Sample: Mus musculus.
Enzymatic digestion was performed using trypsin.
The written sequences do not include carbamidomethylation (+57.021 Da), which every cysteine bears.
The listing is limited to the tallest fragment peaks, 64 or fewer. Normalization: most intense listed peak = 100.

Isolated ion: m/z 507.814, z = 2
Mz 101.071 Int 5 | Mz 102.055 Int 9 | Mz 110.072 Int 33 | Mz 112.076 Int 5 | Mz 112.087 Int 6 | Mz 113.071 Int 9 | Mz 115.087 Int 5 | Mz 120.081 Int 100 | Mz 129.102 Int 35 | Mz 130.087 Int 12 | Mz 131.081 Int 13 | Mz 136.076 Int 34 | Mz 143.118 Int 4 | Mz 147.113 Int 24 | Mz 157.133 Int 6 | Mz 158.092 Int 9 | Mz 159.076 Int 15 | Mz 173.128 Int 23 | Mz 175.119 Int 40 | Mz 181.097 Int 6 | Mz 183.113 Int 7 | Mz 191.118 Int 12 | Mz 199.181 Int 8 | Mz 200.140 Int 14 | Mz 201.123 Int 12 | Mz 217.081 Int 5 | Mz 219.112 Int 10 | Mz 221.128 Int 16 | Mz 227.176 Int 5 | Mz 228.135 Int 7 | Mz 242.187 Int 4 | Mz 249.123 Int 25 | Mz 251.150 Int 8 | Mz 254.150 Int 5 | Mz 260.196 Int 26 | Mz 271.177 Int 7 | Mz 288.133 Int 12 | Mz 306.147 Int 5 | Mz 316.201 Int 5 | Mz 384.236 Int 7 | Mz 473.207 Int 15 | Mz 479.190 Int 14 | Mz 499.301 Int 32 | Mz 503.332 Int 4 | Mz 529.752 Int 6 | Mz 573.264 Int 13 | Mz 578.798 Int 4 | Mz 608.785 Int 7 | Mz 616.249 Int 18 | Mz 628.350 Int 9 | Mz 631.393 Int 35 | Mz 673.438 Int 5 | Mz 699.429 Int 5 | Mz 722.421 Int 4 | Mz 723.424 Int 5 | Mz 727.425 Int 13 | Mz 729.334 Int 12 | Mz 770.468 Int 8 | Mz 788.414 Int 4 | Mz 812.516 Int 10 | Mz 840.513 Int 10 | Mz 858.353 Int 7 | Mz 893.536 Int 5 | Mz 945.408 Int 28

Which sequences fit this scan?
NLRPFVLR
Confidence in the match: 99%

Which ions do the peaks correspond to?
112.087 immonium R-NH3, 120.081 immonium F, 158.092 y1-NH3, 175.119 y1, 200.140 a2, 228.135 b2, 271.177 y2-NH3, 316.201 y5²⁺, 384.236 b3, 499.301 precursor-NH3²⁺, 631.393 y5, 699.429 a6, 727.425 b6, 770.468 y6-NH3, 812.516 a7, 840.513 b7

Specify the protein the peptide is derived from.
Phospholipid scramblase 4 (Plscr4, P58196), residues 166 to 173.

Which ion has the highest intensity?
m/z 120.081 is labelled immonium F, which refers to the immonium ion of phenylalanine.

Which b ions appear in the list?
b2, b3, b6 and b7.

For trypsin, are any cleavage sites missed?
None present.